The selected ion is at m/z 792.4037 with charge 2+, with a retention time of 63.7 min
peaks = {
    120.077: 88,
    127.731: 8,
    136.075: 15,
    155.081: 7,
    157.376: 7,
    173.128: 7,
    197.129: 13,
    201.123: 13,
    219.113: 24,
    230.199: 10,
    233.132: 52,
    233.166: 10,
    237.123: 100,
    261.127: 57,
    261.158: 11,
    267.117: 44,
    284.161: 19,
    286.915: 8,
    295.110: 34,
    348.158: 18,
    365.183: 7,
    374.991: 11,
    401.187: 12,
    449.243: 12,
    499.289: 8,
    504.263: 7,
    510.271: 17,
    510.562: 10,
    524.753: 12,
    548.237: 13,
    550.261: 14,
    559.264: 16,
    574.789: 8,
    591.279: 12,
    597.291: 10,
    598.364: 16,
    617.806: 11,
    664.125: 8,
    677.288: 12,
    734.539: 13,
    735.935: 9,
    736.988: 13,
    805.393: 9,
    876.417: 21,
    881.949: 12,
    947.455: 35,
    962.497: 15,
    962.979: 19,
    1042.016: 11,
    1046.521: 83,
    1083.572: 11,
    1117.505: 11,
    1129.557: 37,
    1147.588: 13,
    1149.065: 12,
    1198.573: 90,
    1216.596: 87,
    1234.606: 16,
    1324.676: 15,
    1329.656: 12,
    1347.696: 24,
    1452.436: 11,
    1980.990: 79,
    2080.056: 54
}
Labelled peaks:
m/z 173.128: LS-CO internal
m/z 197.129: b2-CH4SO
m/z 201.123: LS internal
m/z 219.113: y2-H2O
m/z 233.132: a2
m/z 237.123: y2
m/z 261.127: b2
m/z 284.161: b3-CH4SO
m/z 348.158: b3
m/z 401.187: b4-H2O
m/z 449.243: TSLF internal
m/z 510.271: y10-NH3++
m/z 548.237: b5
m/z 574.789: y11-NH3++
m/z 617.806: b12++
m/z 677.288: b6
m/z 876.417: b8
m/z 947.455: b9
m/z 1046.521: b10
m/z 1083.572: b11-CH4SO
m/z 1129.557: b11-H2O
m/z 1147.588: b11
m/z 1216.596: b12-H2O
m/z 1234.606: b12
m/z 1329.656: b13-H2O
m/z 1347.696: b13
Suggested sequence: M[+15.9949]LSAEEKAAVTSLFA
Certainty: high
Mods: oxidation on M1 | Elemental formula: C69H114N16O24S | Monoisotopic mass: 1582.7913 Da | Precursor error: +1.0 ppm | Explained intensity: 49% | Backbone bonds with an ion: 10 of 14 | Observed mass: 1582.793 Da | Order taken from the database: M1-L2, A4-E5, K7-A8, F14-A15

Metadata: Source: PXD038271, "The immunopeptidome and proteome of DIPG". Organism of origin: Homo sapiens. Undigested sample; no protease applied.